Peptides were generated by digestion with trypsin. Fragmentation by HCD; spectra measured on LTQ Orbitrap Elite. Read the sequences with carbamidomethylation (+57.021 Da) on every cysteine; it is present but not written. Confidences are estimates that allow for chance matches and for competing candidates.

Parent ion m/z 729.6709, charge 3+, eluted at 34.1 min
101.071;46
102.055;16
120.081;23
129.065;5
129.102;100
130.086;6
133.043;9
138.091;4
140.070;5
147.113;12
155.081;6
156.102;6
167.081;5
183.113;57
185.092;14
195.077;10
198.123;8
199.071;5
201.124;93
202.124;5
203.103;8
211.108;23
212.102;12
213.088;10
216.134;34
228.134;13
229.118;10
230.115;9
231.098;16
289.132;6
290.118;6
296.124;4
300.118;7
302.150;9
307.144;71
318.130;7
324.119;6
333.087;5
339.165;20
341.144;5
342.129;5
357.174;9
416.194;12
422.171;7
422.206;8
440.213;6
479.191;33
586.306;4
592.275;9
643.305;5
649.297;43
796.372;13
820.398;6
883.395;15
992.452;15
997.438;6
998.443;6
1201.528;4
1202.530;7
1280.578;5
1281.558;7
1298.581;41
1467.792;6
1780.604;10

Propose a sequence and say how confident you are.
* EVQTESSKPGFNSFGLGDCK (confidence 99%)

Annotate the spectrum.
101.071 -> immonium Q | 102.055 -> a1 | 120.081 -> immonium F | 129.102 -> y1-H2O | 130.086 -> y1-NH3 | 133.043 -> immonium C(cam) | 147.113 -> y1 | 155.081 -> int(PG) | 198.123 -> int(SK-H2O) | 201.124 -> a2 | 202.124 -> a2 M+1 | 203.103 -> int(TE-CO) | 211.108 -> b2-H2O | 212.102 -> int(QT-H2O) | 213.088 -> int(TE-H2O) | 216.134 -> int(SK) | 228.134 -> int(VQ) | 229.118 -> b2 | 230.115 -> int(QT) | 231.098 -> int(TE) | 289.132 -> y2-H2O | 290.118 -> y2-NH3 | 300.118 -> int(TES-H2O) | 302.150 -> int(PGF) | 307.144 -> y2 | 318.130 -> int(TES) | 333.087 -> int(GDC) | 339.165 -> b3-H2O | 357.174 -> b3 | 416.194 -> int(PGFN) | 422.171 -> y3 | 440.213 -> b4-H2O | 479.191 -> y4 | 592.275 -> y5 | 649.297 -> y6 | 796.372 -> y7 | 883.395 -> y8 | 997.438 -> y9 | 998.443 -> y9 M+1 | 1201.528 -> y11 | 1280.578 -> y12-H2O | 1281.558 -> y12-NH3 | 1298.581 -> y12

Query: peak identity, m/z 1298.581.
The peak at m/z 1298.581 is assigned to y12, which represents the last 12 residues (PGFNSFGLGDCK), charge 1+.

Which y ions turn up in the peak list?
y1, y2, y3, y4, y5, y6, y7, y8, y9, y11 and y12.

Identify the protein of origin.
Endoribonuclease Dicer homolog 1 (DCL1, Q9SP32), residues 1667 to 1686; number of other genes with the same peptide: 3.

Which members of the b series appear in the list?
b2 and b3.